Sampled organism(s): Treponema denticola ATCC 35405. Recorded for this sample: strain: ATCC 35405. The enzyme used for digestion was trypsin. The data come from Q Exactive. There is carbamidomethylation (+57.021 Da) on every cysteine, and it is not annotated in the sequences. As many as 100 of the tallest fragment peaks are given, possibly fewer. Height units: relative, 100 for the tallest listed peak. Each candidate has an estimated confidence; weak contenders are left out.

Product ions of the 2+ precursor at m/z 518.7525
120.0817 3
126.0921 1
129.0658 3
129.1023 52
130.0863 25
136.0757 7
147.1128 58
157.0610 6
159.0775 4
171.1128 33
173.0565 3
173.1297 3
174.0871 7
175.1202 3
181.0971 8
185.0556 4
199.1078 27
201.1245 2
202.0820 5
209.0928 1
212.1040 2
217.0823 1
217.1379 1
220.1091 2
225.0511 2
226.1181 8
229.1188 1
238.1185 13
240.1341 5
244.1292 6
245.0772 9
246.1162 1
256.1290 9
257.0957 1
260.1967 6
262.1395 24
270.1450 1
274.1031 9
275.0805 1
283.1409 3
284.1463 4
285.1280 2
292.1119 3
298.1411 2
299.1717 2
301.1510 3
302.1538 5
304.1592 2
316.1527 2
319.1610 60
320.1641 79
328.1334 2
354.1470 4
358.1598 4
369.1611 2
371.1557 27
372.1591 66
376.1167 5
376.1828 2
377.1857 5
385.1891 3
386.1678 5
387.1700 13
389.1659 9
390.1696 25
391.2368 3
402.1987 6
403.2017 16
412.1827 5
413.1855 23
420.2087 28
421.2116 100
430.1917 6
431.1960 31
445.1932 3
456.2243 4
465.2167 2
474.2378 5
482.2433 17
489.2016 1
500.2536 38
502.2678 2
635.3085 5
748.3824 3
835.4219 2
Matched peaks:
129.1023 y1-H2O+
130.0863 y1-NH3+
147.1128 y1+
174.0871 a2+
185.0556 b2-NH3+
202.0820 b2+
260.1967 y2+
391.2368 y3+
402.1987 b4+
502.2678 y4-H2O+
635.3085 y5+
835.4219 y7+
Peptide: NSSLDEMIK
Estimated confidence: fairly high
Other candidates: none close
Elemental formula: C42H73N11O17S; Monoisotopic mass: 1035.4907 Da; Mass error: -0.2 ppm; Explained intensity: 18%; Cleavages seen: 5 of 8; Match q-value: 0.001; From protein: Modulator of DNA gyrase family protein (TDE_1309, Q73N47); Measured neutral mass: 1035.490 Da; Order taken from the database: N1-S2, S3-L4, D5-E6